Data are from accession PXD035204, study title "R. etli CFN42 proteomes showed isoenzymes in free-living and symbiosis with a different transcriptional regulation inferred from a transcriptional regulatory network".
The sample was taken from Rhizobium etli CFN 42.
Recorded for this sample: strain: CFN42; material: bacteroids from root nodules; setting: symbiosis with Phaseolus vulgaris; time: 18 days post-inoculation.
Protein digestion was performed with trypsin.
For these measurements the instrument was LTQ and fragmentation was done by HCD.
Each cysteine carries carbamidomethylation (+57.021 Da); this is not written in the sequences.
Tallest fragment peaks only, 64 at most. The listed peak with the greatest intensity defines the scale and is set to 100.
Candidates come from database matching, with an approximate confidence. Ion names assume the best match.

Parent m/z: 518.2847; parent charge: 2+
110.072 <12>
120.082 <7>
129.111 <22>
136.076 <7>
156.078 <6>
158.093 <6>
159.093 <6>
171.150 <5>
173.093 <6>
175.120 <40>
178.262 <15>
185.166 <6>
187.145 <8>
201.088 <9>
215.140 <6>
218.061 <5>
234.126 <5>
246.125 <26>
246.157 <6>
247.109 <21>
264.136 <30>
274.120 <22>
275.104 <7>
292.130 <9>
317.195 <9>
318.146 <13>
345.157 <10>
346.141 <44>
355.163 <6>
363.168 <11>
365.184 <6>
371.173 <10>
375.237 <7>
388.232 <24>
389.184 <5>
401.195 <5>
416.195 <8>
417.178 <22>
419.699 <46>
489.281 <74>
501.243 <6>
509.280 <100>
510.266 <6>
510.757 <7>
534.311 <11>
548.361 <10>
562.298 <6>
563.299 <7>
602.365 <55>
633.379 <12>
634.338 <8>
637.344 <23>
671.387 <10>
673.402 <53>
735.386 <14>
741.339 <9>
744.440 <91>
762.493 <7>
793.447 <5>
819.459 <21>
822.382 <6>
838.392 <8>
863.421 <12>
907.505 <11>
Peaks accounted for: imm Y = 136.076, y1-NH3 = 158.093, int TA = 173.093, y1 = 175.120, int LT-CO = 187.145, int LT = 215.140, y2 = 246.157, a2 = 264.136, b2-H2O = 274.120, b2-NH3 = 275.104, b2 = 292.130, y3 = 317.195, b3-H2O = 345.157, b3-NH3 = 346.141, b3 = 363.168, y4 = 388.232, b4-H2O = 416.195, b4-NH3 = 417.178, y5 = 489.281, parent-H2O++ = 509.280, y6 = 602.365, y7 = 673.402, y8 = 744.440, y9 = 907.505
Candidate peptides:
1) QYAALTAAAR: secure, 99%
Modified residues: none; Elemental formula: C45H74N14O14; Monoisotopic mass: 1034.5509 Da; Mass error: +3.8 ppm; Residues the ladder does not order: none